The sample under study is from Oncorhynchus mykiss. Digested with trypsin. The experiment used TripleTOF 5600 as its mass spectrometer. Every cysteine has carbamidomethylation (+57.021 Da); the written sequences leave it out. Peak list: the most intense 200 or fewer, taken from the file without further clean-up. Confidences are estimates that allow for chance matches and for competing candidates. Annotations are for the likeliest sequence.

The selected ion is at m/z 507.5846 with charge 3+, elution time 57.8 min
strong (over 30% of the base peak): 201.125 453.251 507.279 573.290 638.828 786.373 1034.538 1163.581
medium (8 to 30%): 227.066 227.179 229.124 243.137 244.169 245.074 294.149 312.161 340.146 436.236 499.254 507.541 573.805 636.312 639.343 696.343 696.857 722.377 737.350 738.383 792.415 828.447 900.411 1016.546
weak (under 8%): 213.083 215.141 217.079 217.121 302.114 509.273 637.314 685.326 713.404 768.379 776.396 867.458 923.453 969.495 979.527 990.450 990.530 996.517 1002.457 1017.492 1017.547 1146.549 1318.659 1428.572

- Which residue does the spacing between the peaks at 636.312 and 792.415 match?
  Taking the difference yields 156.103, in agreement with arginine (R), residue mass 156.101.

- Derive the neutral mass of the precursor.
  Result 1519.732 Da; calc: (m/z − 1.00728) × 3.

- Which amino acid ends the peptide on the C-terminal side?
  Arginine, symbol R.

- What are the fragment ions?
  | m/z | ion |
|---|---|
| 436.24 | y3 +FNR |
| 636.31 | y5 +EA |
| 792.42 | y6 +R |
| 453.25 | y7^2 +L |
| 1034.54 | y8 +E |
| 1163.58 | y9 +E |
| 638.83 | y10^2 +L |
| 696.34 | y11^2 +D |
| 245.07 | b2 +ED |
| 1016.55 | y8-H2O |
| 1017.49 | y8-NH3 |
| 1146.55 | y9-NH3 |
| 573.29 | y9-H2O^2 |
| 227.07 | b2-H2O |
| 340.15 | b3-H2O |
| 217.08 | a2 |
| 637.31 | y5 isotope |
| 1017.55 | y8-H2O isotope |

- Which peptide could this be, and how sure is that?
  EDLEELREAFNR
Reliability: high

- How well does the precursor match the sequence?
  +3.5 ppm, based on a calculated m/z of 507.5828.

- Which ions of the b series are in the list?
  b2.